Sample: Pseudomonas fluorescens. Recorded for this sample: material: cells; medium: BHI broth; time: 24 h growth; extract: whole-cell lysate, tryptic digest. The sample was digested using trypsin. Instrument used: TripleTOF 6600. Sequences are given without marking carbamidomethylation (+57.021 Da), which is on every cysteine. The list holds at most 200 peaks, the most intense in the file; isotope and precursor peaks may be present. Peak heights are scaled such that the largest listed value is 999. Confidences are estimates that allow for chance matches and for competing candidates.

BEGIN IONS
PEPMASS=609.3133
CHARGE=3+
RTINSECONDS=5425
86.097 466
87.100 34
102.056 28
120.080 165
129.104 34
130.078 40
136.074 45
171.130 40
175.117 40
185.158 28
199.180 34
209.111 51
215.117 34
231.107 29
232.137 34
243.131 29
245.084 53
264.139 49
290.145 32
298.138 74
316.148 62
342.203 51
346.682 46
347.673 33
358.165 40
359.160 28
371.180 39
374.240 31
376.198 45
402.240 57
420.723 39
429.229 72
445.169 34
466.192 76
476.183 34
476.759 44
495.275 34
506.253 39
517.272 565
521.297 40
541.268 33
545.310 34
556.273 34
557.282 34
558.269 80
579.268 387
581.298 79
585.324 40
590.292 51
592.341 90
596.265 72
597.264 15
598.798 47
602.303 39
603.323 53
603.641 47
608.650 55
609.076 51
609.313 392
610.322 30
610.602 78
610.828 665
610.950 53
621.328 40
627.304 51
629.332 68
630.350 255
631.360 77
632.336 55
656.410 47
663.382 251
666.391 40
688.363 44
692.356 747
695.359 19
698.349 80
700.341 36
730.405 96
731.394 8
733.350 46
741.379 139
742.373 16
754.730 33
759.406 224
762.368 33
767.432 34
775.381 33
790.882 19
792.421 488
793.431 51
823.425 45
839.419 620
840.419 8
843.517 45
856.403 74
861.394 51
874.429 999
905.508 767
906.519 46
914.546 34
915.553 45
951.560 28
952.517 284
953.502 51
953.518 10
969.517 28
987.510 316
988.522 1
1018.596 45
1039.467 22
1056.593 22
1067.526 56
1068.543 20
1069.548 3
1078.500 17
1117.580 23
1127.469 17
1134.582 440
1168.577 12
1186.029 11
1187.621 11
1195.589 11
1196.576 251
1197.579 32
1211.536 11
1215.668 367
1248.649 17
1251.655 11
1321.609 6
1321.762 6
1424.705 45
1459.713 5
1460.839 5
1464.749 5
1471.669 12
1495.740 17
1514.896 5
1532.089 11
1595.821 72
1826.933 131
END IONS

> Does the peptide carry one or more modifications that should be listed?
Nope.

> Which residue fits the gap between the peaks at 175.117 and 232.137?
Gap: 57.020 | Match: glycine (G) | Residue mass: 57.021

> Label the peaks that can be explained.
175.117 = y1; 232.137 = y2; 402.240 = y4; 517.272 = y5; 630.350 = y6; 759.406 = y7; 874.429 = y8; 987.510 = y9; 1134.582 = y10; 466.192 = b4; 579.268 = b5; 290.145 = b5 2+; 692.356 = b6; 346.682 = b6 2+; 839.419 = b7; 952.517 = b8; 476.759 = b8 2+; 1067.526 = b9; 1196.576 = b10; 598.798 = b10 2+; 1424.705 = b12; 1495.740 = b13; 215.117 = y2-NH3; 741.379 = y7-H2O; 742.373 = y7-NH3; 856.403 = y8-H2O; 969.517 = y9-H2O; 1168.577 = a10; 603.641 = p-NH3 3+; 609.313 = p 3+; 86.097 = immonium L/I; 102.056 = immonium E; 120.080 = immonium F; 87.100 = immonium L/I M+1; 840.419 = b7 M+1; 953.518 = b8 M+1; 988.522 = y9 M+1; 1197.579 = b10 M+1

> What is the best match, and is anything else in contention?
HAPCIIFIDEIDAVGR - confident

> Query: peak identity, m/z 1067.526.
That's b9 at m/z 1067.526, in other words the first 9 residues (HAPCIIFID), charge 1+.